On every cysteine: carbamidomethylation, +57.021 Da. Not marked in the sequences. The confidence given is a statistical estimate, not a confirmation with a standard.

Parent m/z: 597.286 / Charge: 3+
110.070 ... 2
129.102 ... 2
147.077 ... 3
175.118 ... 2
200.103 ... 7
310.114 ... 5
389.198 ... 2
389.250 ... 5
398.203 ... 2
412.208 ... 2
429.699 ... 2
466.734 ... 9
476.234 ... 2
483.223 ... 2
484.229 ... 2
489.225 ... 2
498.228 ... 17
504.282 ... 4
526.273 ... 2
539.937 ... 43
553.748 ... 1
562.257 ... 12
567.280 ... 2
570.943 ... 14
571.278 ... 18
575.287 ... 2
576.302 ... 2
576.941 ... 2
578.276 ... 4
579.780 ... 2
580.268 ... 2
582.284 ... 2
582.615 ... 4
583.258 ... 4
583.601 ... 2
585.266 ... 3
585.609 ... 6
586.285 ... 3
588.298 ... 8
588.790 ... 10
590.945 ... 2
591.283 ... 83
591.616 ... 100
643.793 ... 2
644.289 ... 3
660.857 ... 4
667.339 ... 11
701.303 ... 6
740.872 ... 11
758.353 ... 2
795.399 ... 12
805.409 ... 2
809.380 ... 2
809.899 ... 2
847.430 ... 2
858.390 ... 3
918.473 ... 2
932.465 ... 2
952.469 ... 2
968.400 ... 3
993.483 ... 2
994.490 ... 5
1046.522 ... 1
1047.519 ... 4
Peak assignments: 175.12 is y(1) +R | 389.25 is y(3) +LT | 504.28 is y(4) +D | 667.34 is y(5) +Y | 795.40 is y(6) +Q | 398.20 is y(6) 2+ | 932.47 is y(7) +H | 466.73 is y(7) 2+ | 660.86 is y(10) 2+ +KFL | 740.87 is y(11) 2+ +C | 539.94 is y(12) 3+ +H | 578.28 is y(13) 3+ +D | 310.11 is b(3) +GDH | 858.39 is b(7) | 429.70 is b(7) 2+ | 498.23 is b(8) 2+ +H | 562.26 is b(9) 2+ +Q | 643.79 is b(10) 2+ +Y | 701.30 is b(11) 2+ +D | 389.20 is y(6)-H2O 2+ | 588.30 is y(9)-NH3 2+ | 489.23 is b(8)-H2O 2+ | 553.75 is b(9)-NH3 2+ | 591.28 is precursor-H2O 3+ | 591.62 is precursor-NH3 3+ | 526.27 is internal FLHQ | 110.07 is H immonium
Candidate: GDHCKFLHQYDLTR (0.99)
Modified residues: only the fixed ones
Formula: C78H116N24O23S

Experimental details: Experimental condition: run type: standard. Method used for fragmentation: HCD. Material: synthetic peptides.